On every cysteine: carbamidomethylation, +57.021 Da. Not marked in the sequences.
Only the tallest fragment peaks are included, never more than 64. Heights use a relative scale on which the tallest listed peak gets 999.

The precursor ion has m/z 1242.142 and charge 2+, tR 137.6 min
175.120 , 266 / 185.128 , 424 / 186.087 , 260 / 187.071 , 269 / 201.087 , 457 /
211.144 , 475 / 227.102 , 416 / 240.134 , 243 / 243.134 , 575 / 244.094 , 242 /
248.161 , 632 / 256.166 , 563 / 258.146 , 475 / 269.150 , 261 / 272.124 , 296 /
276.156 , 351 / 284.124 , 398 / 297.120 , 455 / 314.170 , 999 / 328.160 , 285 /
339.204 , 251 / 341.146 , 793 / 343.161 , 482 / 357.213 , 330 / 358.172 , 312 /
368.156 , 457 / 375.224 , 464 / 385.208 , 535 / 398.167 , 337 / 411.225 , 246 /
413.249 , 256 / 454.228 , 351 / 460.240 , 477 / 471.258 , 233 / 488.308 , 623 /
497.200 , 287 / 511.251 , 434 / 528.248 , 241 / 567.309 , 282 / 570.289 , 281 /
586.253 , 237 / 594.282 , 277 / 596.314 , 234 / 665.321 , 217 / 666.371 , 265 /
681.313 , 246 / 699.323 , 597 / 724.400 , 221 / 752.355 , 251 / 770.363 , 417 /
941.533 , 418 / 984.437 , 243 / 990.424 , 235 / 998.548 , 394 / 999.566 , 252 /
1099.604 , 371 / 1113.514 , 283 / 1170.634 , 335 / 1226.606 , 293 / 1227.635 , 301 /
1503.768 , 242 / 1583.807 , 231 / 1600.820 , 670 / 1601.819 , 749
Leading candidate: AALEAEGGALPEGFATGPGGEIIVEK
Posterior probability: 99%
Modified residues: none
Share of listed intensity explained: 49%
Cleavages seen: 13 of 25
Precursor neutral mass: 2482.269 Da
Order not shown by the fragments: A1-L3, A5-G8, E12-F14, P18-I22, E25-K26
Peak identities: y2 at 276.156 | y3 at 375.224 | y4 at 488.308 | y9 at 941.533 | y10 at 998.548 | y11 at 1099.604 | y12 at 1170.634 | y15 at 1503.768 | y16 at 1600.820 | b3 at 256.166 | b4 at 385.208 | b8 at 699.323 | b9 at 770.363 | y2-H2O at 258.146 | y3-H2O at 357.213 | y16-NH3 at 1583.807 | b8-H2O at 681.313 | b9-H2O at 752.355 | int. GGA at 186.087 | int. EGG at 244.094 | int. PEG at 284.124 | int. ALE at 314.170 | int. GALP at 339.204 | int. PGGE at 341.146 | int. ALPE at 411.225 | int. PGGEI at 454.228 | y16 iso1 at 1601.819

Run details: Sample species: Chlamydomonas reinhardtii. Sample conditions: strain: M32; genotype: wild type; material: isolated cilia. Protease for the digest: trypsin. Fragmentation: HCD; instrument: Q Exactive HF.